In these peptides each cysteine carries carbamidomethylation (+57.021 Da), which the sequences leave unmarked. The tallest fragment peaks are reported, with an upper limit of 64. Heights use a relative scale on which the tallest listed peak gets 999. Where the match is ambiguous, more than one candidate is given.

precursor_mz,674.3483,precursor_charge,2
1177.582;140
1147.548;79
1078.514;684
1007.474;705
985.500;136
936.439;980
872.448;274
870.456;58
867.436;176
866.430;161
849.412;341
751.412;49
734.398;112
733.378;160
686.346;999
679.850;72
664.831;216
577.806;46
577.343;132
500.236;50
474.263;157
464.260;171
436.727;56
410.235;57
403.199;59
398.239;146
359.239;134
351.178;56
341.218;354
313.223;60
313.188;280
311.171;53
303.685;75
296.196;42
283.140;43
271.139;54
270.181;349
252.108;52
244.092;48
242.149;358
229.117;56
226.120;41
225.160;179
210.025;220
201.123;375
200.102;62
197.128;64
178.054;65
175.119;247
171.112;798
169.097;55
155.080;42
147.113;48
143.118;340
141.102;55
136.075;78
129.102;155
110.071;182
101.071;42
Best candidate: VAVAASYPDDIAR
Match confidence: almost certain
Not ruled out: none
PTMs: none
Organism: Amycolatopsis mediterranei
Observed mass: 1346.682 Da
Residues the ladder does not order: V1-A2, P8-D9, I11-A12
Fragment assignments: 175.119 (y1), 359.239 (y3), 474.263 (y4), 686.346 (y6), 849.412 (y7), 936.439 (y8), 1007.474 (y9), 1078.514 (y10), 1177.582 (y11), 171.112 (b2), 270.181 (b3), 341.218 (b4), 143.118 (a2), 313.223 (a4), 201.123 (int DI-CO), 229.117 (int DI), 242.149 (int AVA), 313.188 (int AVAA), 136.075 (immonium Y)

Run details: Taxon: Amycolatopsis mediterranei S699. Conditions of this sample: material: cells. Digestion: trypsin. Spectrometer: Q Exactive.